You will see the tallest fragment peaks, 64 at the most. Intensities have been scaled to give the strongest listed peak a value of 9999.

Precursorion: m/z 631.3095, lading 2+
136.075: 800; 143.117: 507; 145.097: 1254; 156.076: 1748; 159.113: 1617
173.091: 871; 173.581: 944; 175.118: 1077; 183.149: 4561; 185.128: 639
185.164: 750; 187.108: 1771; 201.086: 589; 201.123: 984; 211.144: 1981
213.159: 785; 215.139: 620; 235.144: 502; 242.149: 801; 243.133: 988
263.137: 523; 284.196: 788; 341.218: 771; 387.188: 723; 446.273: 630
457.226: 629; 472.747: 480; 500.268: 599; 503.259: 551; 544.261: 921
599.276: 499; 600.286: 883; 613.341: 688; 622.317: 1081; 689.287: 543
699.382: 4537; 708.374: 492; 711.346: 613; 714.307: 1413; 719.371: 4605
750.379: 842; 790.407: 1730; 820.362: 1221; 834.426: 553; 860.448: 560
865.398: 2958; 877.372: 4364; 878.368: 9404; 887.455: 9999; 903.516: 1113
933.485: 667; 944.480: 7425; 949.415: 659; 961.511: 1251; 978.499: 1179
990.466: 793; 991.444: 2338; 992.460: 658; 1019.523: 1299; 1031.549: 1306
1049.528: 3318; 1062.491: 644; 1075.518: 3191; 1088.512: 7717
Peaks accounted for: y(9) (887.455) | y(10) (944.480) | y(7) (719.371) | y(11) (1075.518) | b(2) (187.108) | y(8) (790.407) | a(2) (159.113) | prec-H2O++ (622.317) | y(1) (175.118) | y(8)-NH3++ (387.188) | y(4) (446.273) | y(10)++ (472.747)
Sequence: SVMGPASADTVAR (fairly confident)
Mods: none
Molecular formula: C51H88N16O19S
Cleavages seen: 7 of 12
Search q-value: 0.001
Cleavage: one end was not made by the enzyme
Order not fixed by the main ion series: S1-V2, S7-D9, T10-A12

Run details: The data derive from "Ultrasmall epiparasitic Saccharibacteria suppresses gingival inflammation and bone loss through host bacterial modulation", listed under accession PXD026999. In terms of species, the sample is from Schaalia odontolytica. The sample: material: cell wall; medium: brain heart infusion (BHI) broth; time: 24 h growth; extract: mutanolysin-released cell wall proteins. The peptides come from proteins digested with trypsin. Source instrument: Orbitrap Fusion.